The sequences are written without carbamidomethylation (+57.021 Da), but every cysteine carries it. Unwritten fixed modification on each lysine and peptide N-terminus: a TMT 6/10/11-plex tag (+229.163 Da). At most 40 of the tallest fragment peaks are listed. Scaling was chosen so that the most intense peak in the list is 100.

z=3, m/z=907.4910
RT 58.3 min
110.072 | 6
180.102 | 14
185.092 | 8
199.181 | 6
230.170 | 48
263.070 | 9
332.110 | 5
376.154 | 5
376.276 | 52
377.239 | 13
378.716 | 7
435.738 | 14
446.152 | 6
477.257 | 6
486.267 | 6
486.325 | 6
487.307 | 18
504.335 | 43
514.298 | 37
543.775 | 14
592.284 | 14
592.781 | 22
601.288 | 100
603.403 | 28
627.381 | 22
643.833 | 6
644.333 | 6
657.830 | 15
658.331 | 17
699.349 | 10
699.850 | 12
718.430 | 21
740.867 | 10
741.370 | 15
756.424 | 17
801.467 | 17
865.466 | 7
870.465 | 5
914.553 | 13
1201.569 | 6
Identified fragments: 376.28 -> y1 +K; 504.34 -> y2 +Q; 603.40 -> y3 +V; 718.43 -> y4 +D; 865.47 -> y5 +M[+15.9949]; 377.24 -> b1 +F; 514.30 -> b2 +H; 627.38 -> b3 +I; 756.42 -> b4 +E; 378.72 -> b4++; 870.47 -> b5 +N; 435.74 -> b5++; 543.78 -> b7++ +TD; 1201.57 -> b8 +D; 601.29 -> b8++; 657.83 -> b9++ +L; 486.33 -> y2-H2O; 487.31 -> y2-NH3; 801.47 -> y5-CH4SO; 914.55 -> y6-CH4SO; 477.26 -> b6-H2O++; 592.28 -> b8-H2O++; 592.78 -> b8-NH3++; 699.35 -> b10-H2O++; 263.07 -> internal M[+15.9949]D; 332.11 -> internal TDD; 376.15 -> internal IM[+15.9949]D; 446.15 -> internal NTDD; 110.07 -> imm H; 230.17 -> tag ion; 658.33 -> b9++ iso1; 699.85 -> b10-H2O++ iso1
Best match: FHIENTDDLTTLIIM[+15.9949]DVQK (confident, 99%)
Mods: oxidation on M15
Molecular formula: C115[13C]8H200N26[15N]2O38S
Mass error: +0.1 ppm
Matched intensity: 90%
Bonds covered: 13 of 18
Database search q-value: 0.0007
Order not shown by the fragments: T6-D7, T10-I14

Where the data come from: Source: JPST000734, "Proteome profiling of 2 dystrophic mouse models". organism=Mus musculus. Conditions of this sample: strain: C57BL/6 background; material: tibialis anterior muscle; health: mixed: healthy and Duchenne muscular dystrophy models; time: 16 weeks of age; multiplexed genotypes: wild type, mdx, mdx52 (3 mice each); fraction: IEF fraction 28. Proteins were digested with trypsin. The fragmentation method was HCD, and the measurements were made on Q Exactive.